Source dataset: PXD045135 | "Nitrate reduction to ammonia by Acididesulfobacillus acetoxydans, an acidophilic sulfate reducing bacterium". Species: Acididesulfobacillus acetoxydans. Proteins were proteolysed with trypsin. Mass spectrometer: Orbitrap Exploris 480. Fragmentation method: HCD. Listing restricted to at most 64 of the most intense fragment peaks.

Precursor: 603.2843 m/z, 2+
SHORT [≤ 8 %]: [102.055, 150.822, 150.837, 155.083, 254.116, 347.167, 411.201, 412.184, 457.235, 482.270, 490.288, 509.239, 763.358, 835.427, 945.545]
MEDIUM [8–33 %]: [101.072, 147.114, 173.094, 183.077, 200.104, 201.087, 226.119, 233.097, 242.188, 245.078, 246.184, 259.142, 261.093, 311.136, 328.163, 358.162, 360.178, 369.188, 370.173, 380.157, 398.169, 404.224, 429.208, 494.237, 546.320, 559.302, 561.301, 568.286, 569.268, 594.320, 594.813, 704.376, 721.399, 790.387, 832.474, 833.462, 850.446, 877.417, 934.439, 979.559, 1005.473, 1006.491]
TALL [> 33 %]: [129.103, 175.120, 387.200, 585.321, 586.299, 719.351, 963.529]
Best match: EAAGSAPQFGDR
Chance of being right: 99%
Elemental formula: C50H76N16O19 | Precursor mass error: +5.6 ppm | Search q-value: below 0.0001
Peak labels:
| m/z | ion |
|---|---|
| 175.120 | y1 |
| 347.167 | y3 |
| 494.237 | y4 |
| 719.351 | y6 |
| 360.178 | y6^2 |
| 790.387 | y7 |
| 877.417 | y8 |
| 934.439 | y9 |
| 1005.473 | y10 |
| 201.087 | b2 |
| 183.077 | b2-H2O |
| 254.116 | b3-H2O |
| 311.136 | b4-H2O |
| 398.169 | b5-H2O |
| 102.055 | a1 |
| 173.094 | a2 |
| 200.104 | int(AAG) |
| 101.072 | imm Q |